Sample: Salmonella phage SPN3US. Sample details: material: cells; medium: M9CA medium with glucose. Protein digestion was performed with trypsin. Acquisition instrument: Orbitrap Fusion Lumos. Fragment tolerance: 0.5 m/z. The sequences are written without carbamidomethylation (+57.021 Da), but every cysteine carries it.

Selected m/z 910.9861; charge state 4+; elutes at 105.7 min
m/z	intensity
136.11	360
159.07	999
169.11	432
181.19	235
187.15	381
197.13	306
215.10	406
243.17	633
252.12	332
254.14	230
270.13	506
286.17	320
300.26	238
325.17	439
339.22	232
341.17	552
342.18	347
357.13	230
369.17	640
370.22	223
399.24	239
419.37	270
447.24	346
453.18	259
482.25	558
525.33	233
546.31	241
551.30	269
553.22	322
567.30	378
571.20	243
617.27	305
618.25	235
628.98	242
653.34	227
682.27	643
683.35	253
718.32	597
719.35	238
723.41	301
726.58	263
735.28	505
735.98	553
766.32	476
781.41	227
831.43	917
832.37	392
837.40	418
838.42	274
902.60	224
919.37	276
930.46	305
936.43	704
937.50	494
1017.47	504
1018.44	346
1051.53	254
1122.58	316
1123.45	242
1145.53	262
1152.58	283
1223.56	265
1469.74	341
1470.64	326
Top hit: QAGEPLGIAVWPVGLDAEPTAVPVQQSVITAEIER, probability 0.90
Calculated mass: 3639.9148 Da
Precursor error: +0.1 ppm
Share of listed intensity explained: 42%
Cleavages seen: 14 of 34
Fragment ions: [(159.07, "imm. W"), (399.24, "y3-18"), (419.37, "b9(2+)"), (546.31, "y4"), (617.27, "y5"), (653.34, "b7"), (718.32, "y6"), (719.35, "y6 isotope"), (766.32, "b8"), (831.43, "y7"), (832.37, "y7 isotope"), (837.40, "b9"), (838.42, "b9 isotope"), (902.60, "b18(2+)"), (919.37, "y17(2+) or b10-17"), (930.46, "y8"), (936.43, "b10"), (937.50, "b10 isotope"), (1017.47, "y9"), (1018.44, "y9 isotope"), (1122.58, "b11"), (1123.45, "b11 isotope"), (1145.53, "y10"), (1469.74, "y13"), (1470.64, "y13 isotope")]